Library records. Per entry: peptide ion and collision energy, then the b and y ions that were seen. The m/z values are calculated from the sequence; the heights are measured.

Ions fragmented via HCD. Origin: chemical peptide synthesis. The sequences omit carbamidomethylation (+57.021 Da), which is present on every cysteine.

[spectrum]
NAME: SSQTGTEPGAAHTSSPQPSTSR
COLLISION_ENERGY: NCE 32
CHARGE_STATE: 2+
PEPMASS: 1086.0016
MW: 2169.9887
mz:175.119 int:7 y1,
mz:262.151 int:4 y2,
mz:404.178 int:9 b4,
mz:450.231 int:5 y4,
mz:547.283 int:36 y5,
mz:562.247 int:7 b6,
mz:592.786 int:5 y11^2+,
mz:691.289 int:11 b7,
mz:692.334 int:4 y14^2+,
mz:740.861 int:78 y15^2+,
mz:772.395 int:39 y7,
mz:805.382 int:4 y16^2+,
mz:859.427 int:17 y8,
mz:884.416 int:8 y18^2+,
mz:916.401 int:5 b10,
mz:934.940 int:16 y19^2+,
mz:946.459 int:34 y9,
mz:987.438 int:5 b11,
mz:1047.506 int:45 y10,
mz:1124.497 int:9 b12,
mz:1184.565 int:37 y11,
mz:1225.544 int:6 b13,
mz:1255.603 int:33 y12,
mz:1326.640 int:6 y13,
mz:1383.661 int:10 y14,
mz:1399.608 int:8 b15,
mz:1480.714 int:100 y15,
mz:1609.756 int:8 y16,
mz:1624.720 int:9 b17,
mz:1710.804 int:4 y17,
mz:1767.826 int:4 y18

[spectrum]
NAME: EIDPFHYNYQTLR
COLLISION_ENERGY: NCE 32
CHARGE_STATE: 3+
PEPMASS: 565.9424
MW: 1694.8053
mz:175.119 int:36 y1,
mz:288.203 int:16 y2,
mz:389.251 int:73 y3,
mz:517.309 int:50 y4,
mz:547.773 int:95 y8^2+,
mz:621.307 int:33 y9^2+,
mz:669.833 int:100 y10^2+,
mz:680.373 int:28 y5,
mz:727.347 int:43 y11^2+,
mz:794.416 int:41 y6,
mz:957.479 int:73 y7,
mz:1094.538 int:26 y8

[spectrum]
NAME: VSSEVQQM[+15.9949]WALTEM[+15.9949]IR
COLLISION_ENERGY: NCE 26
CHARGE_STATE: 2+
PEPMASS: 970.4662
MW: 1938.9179
mz:175.119 int:22 y1,
mz:187.108 int:4 b2,
mz:288.203 int:12 y2,
mz:403.182 int:57 b4,
mz:435.238 int:27 y3,
mz:502.251 int:32 b5,
mz:564.281 int:41 y4,
mz:630.309 int:24 b6,
mz:655.815 int:3 y10^2+,
mz:665.329 int:100 y5,
mz:719.844 int:20 y11^2+,
mz:758.368 int:20 b7,
mz:769.379 int:20 y12^2+,
mz:778.413 int:78 y6,
mz:849.450 int:78 y7,
mz:877.416 int:12 y14^2+,
mz:905.403 int:22 b8,
mz:1035.529 int:79 y8,
mz:1091.483 int:16 b9,
mz:1162.520 int:17 b10,
mz:1182.565 int:49 y9,
mz:1275.604 int:14 b11,
mz:1310.623 int:57 y10,
mz:1438.682 int:46 y11,
mz:1537.750 int:9 y12

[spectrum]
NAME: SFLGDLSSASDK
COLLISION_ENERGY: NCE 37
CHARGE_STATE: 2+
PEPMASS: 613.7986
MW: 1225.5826
mz:147.113 int:9 y1,
mz:235.108 int:88 b2,
mz:262.140 int:12 y2,
mz:348.192 int:5 b3,
mz:349.172 int:35 y3,
mz:405.213 int:2 b4,
mz:420.209 int:22 y4,
mz:507.241 int:31 y5,
mz:594.273 int:41 y6,
mz:707.357 int:32 y7,
mz:822.384 int:20 y8,
mz:879.405 int:100 y9,
mz:992.490 int:48 y10

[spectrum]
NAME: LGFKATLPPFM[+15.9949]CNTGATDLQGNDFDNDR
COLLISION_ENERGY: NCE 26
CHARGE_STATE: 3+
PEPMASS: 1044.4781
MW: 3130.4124
mz:175.119 int:9 y1,
mz:290.146 int:4 y2,
mz:318.181 int:2 b3,
mz:404.189 int:14 y3,
mz:414.753 int:3 b8^2+,
mz:446.276 int:3 b4,
mz:463.279 int:2 b9^2+,
mz:517.313 int:7 b5,
mz:519.216 int:9 y4,
mz:618.361 int:15 b6,
mz:666.284 int:19 y5,
mz:731.445 int:100 b7,
mz:781.311 int:11 y6,
mz:828.498 int:6 b8,
mz:895.354 int:7 y7,
mz:952.375 int:44 y8,
mz:969.958 int:2 b18^2+,
mz:1026.500 int:8 b19^2+,
mz:1072.619 int:6 b10,
mz:1080.434 int:19 y9,
mz:1090.529 int:3 b20^2+,
mz:1152.468 int:5 y20^2+,
mz:1193.518 int:23 y10,
mz:1200.995 int:69 y21^2+,
mz:1219.654 int:6 b11,
mz:1233.575 int:3 b23^2+,
mz:1308.545 int:11 y11,
mz:1409.593 int:16 y12,
mz:1480.630 int:5 y13,
mz:1493.728 int:3 b13,
mz:1537.651 int:10 y14,
mz:1638.699 int:4 y15

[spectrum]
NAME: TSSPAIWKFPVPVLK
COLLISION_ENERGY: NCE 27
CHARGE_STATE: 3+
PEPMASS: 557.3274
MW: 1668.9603
mz:147.113 int:4 y1,
mz:189.087 int:24 b2,
mz:228.663 int:1 y4^2+,
mz:260.197 int:5 y2,
mz:276.119 int:2 b3,
mz:326.723 int:5 y6^2+,
mz:400.257 int:4 y7^2+,
mz:444.209 int:1 b5,
mz:456.318 int:16 y4,
mz:464.305 int:2 y8^2+,
mz:555.386 int:2 y5,
mz:557.345 int:11 y9^2+,
mz:613.887 int:6 y10^2+,
mz:649.405 int:8 y11^2+,
mz:652.439 int:28 y6,
mz:697.932 int:53 y12^2+,
mz:741.448 int:100 y13^2+,
mz:784.964 int:43 y14^2+,
mz:799.508 int:19 y7,
mz:871.467 int:1 b8,
mz:927.603 int:8 y8,
mz:1018.536 int:1 b9,
mz:1113.682 int:9 y9,
mz:1226.766 int:1 y10

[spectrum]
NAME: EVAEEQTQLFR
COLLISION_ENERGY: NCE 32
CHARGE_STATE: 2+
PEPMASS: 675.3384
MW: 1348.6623
mz:175.119 int:42 y1,
mz:229.118 int:61 b2,
mz:300.155 int:20 b3,
mz:322.187 int:60 y2,
mz:332.692 int:1 y5^2+,
mz:396.722 int:1 y6^2+,
mz:429.198 int:8 b4,
mz:435.271 int:46 y3,
mz:461.243 int:1 y7^2+,
mz:525.764 int:1 y8^2+,
mz:558.241 int:3 b5,
mz:561.283 int:1 y9^2+,
mz:563.330 int:36 y4,
mz:610.817 int:1 y10^2+,
mz:664.378 int:70 y5,
mz:686.299 int:1 b6,
mz:787.347 int:1 b7,
mz:792.436 int:67 y6,
mz:915.405 int:1 b8,
mz:921.479 int:81 y7,
mz:1028.490 int:1 b9,
mz:1050.521 int:51 y8,
mz:1121.559 int:100 y9,
mz:1220.627 int:1 y10

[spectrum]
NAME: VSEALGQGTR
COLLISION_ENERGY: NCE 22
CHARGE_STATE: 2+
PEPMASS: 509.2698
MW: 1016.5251
mz:175.119 int:3 y1,
mz:187.108 int:22 b2,
mz:259.638 int:1 y5^2+,
mz:276.167 int:2 y2,
mz:316.150 int:9 b3,
mz:316.180 int:1 y6^2+,
mz:333.188 int:15 y3,
mz:351.698 int:1 y7^2+,
mz:387.187 int:24 b4,
mz:416.220 int:16 y8^2+,
mz:459.736 int:16 y9^2+,
mz:461.247 int:10 y4,
mz:500.271 int:48 b5,
mz:518.268 int:100 y5,
mz:557.293 int:3 b6,
mz:631.352 int:43 y6,
mz:685.352 int:4 b7,
mz:702.389 int:36 y7,
mz:742.373 int:1 b8,
mz:831.432 int:32 y8,
mz:843.421 int:1 b9,
mz:918.464 int:22 y9

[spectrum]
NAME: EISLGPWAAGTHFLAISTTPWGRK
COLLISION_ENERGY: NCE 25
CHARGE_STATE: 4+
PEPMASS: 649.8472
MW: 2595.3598
mz:147.113 int:5 y1,
mz:243.134 int:13 b2,
mz:322.187 int:4 y5^2+,
mz:330.166 int:4 b3,
mz:500.271 int:5 b5,
mz:557.970 int:3 y15^3+,
mz:581.649 int:3 y16^3+,
mz:605.328 int:11 y17^3+,
mz:643.367 int:23 y5,
mz:667.355 int:4 y18^3+,
mz:699.706 int:51 y19^3+,
mz:718.713 int:100 y20^3+,
mz:744.415 int:4 y6,
mz:756.408 int:13 y21^3+,
mz:757.417 int:6 y13^2+,
mz:776.401 int:2 b15^2+,
mz:783.404 int:5 b7,
mz:785.418 int:39 y22^3+,
mz:817.425 int:4 b23^3+,
mz:836.452 int:11 y15^2+,
mz:845.463 int:4 y7,
mz:871.970 int:11 y16^2+,
mz:907.489 int:12 y17^2+,
mz:1000.529 int:3 y18^2+

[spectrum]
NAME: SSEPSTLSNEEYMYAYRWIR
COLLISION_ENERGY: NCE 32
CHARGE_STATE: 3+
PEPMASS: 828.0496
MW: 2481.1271
mz:175.071 int:9 b2,
mz:175.119 int:9 y1,
mz:304.114 int:3 b3,
mz:401.167 int:1 b4,
mz:474.282 int:2 y3,
mz:579.797 int:1 y8^2+,
mz:589.246 int:1 b6,
mz:661.329 int:9 y9^2+,
mz:725.850 int:6 y10^2+,
mz:790.372 int:8 y11^2+,
mz:847.393 int:18 y12^2+,
mz:890.909 int:74 y13^2+,
mz:947.451 int:41 y14^2+,
mz:997.975 int:33 y15^2+,
mz:1041.491 int:44 y16^2+,
mz:1090.017 int:100 y17^2+,
mz:1154.539 int:4 y18^2+,
mz:1321.651 int:1 y9

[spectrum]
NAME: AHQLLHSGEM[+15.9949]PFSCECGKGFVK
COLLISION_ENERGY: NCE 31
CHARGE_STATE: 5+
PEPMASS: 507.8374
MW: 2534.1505
mz:147.113 int:24 y1,
mz:197.128 int:1 y3^2+,
mz:209.103 int:29 b2,
mz:246.181 int:6 y2,
mz:337.162 int:7 b3,
mz:350.698 int:6 b6^2+,
mz:374.178 int:14 b10^3+,
mz:391.179 int:1 y10^3+,
mz:393.250 int:1 y3,
mz:394.214 int:3 b7^2+,
mz:398.213 int:2 y7^2+,
mz:422.725 int:13 b8^2+,
mz:450.271 int:11 y4,
mz:462.734 int:1 y8^2+,
mz:472.553 int:9 y12^3+,
mz:487.246 int:100 b9^2+,
mz:542.749 int:16 y9^2+,
mz:560.764 int:71 b10^2+,
mz:563.330 int:5 b5,
mz:586.265 int:69 y10^2+,
mz:635.388 int:8 y6,
mz:659.800 int:11 y11^2+,
mz:700.389 int:3 b6,
mz:708.326 int:20 y12^2+,
mz:787.421 int:2 b7,
mz:795.418 int:10 y7,
mz:924.461 int:10 y8,
mz:973.485 int:3 b9,
mz:1084.491 int:1 y9,
mz:1171.523 int:4 y10

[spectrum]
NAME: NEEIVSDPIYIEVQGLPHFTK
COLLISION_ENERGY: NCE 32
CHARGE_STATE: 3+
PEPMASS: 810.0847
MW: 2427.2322
mz:147.113 int:4 y1,
mz:244.093 int:97 b2,
mz:248.160 int:9 y2,
mz:315.174 int:1 y5^2+,
mz:373.135 int:100 b3,
mz:395.229 int:14 y3,
mz:464.256 int:1 y8^2+,
mz:486.219 int:21 b4,
mz:513.790 int:2 y9^2+,
mz:532.288 int:6 y4,
mz:585.288 int:6 b5,
mz:629.341 int:85 y5,
mz:634.854 int:1 y11^2+,
mz:716.385 int:5 y12^2+,
mz:742.425 int:5 y6,
mz:772.927 int:1 y13^2+,
mz:787.347 int:4 b7,
mz:799.446 int:28 y7,
mz:821.454 int:13 y14^2+,
mz:878.967 int:2 y15^2+,
mz:884.400 int:1 b8,
mz:922.483 int:3 y16^2+,
mz:927.505 int:13 y8,
mz:972.017 int:2 y17^2+,
mz:997.484 int:3 b9,
mz:1026.573 int:19 y9,
mz:1028.559 int:4 y18^2+,
mz:1155.616 int:28 y10,
mz:1157.602 int:4 y20^2+,
mz:1160.547 int:2 b10,
mz:1268.700 int:20 y11,
mz:1431.763 int:19 y12,
mz:1544.847 int:2 y13,
mz:1641.900 int:6 y14,
mz:1756.927 int:1 y15,
mz:1843.959 int:2 y16